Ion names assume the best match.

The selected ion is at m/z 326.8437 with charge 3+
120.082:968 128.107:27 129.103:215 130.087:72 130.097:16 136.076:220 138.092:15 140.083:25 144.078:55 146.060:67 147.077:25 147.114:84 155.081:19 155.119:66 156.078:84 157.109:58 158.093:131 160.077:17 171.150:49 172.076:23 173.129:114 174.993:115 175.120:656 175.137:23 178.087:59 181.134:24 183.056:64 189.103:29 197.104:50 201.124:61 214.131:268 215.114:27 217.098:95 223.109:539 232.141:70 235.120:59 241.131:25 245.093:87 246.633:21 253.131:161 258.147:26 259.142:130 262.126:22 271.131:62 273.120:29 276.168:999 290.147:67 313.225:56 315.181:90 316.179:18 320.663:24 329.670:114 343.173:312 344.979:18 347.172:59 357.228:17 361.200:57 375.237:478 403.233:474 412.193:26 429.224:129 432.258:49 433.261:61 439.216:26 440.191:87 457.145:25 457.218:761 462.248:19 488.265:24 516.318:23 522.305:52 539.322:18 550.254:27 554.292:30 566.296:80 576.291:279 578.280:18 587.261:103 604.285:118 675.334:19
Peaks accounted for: 175.120 y1, 276.168 y2, 375.237 y3, 522.305 y4, 214.131 b2, 343.173 b3, 457.218 b4, 604.285 b5, 157.109 y1-H2O, 158.093 y1-NH3, 259.142 y2-NH3, 357.228 y3-H2O, 197.104 b2-NH3, 440.191 b4-NH3, 587.261 b5-NH3, 315.181 a3, 429.224 a4, 576.291 a5, 173.129 int VT-CO, 201.124 int VT, 120.082 F immonium
Best hit: RGENFVTR, 99%
Mods: none
Formula: C41H67N15O13
Calculated monoisotopic mass: 977.5043 Da
Precursor mass error: +5.1 ppm
Backbone bonds with an ion: 6 of 7
Measured neutral mass: 977.509 Da

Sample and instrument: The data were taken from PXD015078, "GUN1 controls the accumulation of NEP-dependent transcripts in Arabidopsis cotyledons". Sample: Arabidopsis thaliana. Conditions of this sample: strain: Col-0; genotype: wild type; material: seedlings (cotyledons); treatment: lincomycin; time: 6 days after sowing; extract: soluble protein fraction. Proteins were proteolysed with trypsin. MS used: Q Exactive.